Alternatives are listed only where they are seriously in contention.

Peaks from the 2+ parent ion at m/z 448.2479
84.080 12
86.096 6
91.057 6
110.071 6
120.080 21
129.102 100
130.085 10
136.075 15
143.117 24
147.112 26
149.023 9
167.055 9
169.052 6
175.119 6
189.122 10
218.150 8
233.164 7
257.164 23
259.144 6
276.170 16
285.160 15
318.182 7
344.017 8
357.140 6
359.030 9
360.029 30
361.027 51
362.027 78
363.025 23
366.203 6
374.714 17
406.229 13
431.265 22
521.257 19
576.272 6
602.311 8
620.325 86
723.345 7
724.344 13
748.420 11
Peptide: FKVDSTAK
Match probability: 0.99
PTMs: none
Elemental formula: C40H66N10O13
Precursor mass error: +0.2 ppm
Intensity explained: 47%
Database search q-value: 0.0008
Observed mass: 894.481 Da
Order not shown by the fragments: S5-T6
Assignments:
- K-NH3 immonium, 84.080
- F immonium, 120.080
- y1-H2O, 129.102
- y1-NH3, 130.085
- y1, 147.112
- y2, 218.150
- b2-NH3, 259.144
- b2, 276.170
- y7-NH3++, 366.203
- y7++, 374.714
- y4, 406.229
- y5, 521.257
- y6-H2O, 602.311
- y6, 620.325
- y7, 748.420

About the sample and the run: Sample details: organism: Saccharomyces cerevisiae. Enzyme used for proteolysis: trypsin. The experiment used HCD for fragmentation.